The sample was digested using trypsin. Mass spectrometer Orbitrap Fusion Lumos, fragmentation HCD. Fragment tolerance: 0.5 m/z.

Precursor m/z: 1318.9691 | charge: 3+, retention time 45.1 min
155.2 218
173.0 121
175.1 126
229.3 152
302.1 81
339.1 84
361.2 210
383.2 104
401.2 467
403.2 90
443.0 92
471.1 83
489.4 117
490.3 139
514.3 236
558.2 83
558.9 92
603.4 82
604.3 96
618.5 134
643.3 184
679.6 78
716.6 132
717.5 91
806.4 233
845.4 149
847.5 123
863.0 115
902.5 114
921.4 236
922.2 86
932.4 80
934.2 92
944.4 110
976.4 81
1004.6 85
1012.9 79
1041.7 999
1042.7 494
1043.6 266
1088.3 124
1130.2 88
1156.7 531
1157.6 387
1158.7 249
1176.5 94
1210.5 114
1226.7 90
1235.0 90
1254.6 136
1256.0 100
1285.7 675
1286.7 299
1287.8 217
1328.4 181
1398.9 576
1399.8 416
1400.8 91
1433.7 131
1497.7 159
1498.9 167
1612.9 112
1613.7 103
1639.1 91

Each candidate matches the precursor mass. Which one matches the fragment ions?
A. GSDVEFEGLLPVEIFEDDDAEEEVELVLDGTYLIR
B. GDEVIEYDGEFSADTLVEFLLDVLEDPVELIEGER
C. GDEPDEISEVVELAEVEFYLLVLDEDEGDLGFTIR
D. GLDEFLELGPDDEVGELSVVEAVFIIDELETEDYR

B, i.e. GDEVIEYDGEFSADTLVEFLLDVLEDPVELIEGER.

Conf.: very strong
Assignments:
y1 175.1
y3 361.2
y4 490.3
y5 603.4
y7 845.4
y8 944.4
y9 1041.7
y10 1156.7
y11 1285.7
y12 1398.9
y14 1612.9
b2 173.0
b3 302.1
b4 401.2
b5 514.3
b6 643.3
b7 806.4
b8 921.4
b11 1254.6
b2-H2O 155.2
b4-H2O 383.2
b8 13C 922.2
y9 13C 1042.7
y10 13C 1157.6
y11 13C 1286.7
y12 13C 1399.8
y14 13C 1613.7